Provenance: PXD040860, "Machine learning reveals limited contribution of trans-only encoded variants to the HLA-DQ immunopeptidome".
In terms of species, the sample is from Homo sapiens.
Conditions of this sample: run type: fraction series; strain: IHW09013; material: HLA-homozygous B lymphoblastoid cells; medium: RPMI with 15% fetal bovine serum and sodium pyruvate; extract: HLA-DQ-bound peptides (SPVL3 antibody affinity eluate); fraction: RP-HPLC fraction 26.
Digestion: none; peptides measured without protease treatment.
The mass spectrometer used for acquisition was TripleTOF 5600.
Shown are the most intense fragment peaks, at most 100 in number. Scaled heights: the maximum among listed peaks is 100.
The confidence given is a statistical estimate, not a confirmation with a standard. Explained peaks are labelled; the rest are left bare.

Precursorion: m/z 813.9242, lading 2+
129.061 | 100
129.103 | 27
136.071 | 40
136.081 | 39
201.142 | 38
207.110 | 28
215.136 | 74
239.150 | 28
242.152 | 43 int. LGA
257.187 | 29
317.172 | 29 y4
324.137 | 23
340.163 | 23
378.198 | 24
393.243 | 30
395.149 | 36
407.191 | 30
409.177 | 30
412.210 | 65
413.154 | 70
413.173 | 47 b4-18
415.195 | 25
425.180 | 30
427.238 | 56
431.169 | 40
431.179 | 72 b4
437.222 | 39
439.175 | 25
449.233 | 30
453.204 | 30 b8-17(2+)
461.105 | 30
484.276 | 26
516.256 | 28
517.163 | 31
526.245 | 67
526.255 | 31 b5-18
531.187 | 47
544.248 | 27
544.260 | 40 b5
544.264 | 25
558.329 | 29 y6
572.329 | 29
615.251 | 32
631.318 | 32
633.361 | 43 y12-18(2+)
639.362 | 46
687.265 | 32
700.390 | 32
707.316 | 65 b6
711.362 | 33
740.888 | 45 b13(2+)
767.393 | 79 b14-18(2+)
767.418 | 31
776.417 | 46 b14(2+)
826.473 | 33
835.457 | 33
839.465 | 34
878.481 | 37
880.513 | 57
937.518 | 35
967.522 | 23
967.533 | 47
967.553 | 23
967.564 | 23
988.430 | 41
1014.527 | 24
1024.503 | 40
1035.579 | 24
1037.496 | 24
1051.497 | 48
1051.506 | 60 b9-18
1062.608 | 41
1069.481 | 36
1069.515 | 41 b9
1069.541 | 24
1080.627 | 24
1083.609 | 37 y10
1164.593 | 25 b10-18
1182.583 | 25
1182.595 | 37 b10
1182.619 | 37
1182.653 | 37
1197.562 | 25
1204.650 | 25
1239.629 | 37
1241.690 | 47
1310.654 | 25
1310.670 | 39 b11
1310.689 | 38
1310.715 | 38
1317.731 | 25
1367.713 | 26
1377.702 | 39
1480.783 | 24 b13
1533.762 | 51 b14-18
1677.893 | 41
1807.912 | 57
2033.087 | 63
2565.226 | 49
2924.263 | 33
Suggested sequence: DDISLYKSFLQLGAG (near certain, 99%)
PTMs: none
Monoisotopic mass: 1625.8301 Da
Explained intensity: 24%
Bond coverage: 8 of 14
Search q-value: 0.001
Protein match: V-type proton ATPase 16 kDa proteolipid subunit c (ATP6V0C, P27449)
Organism: Homo sapiens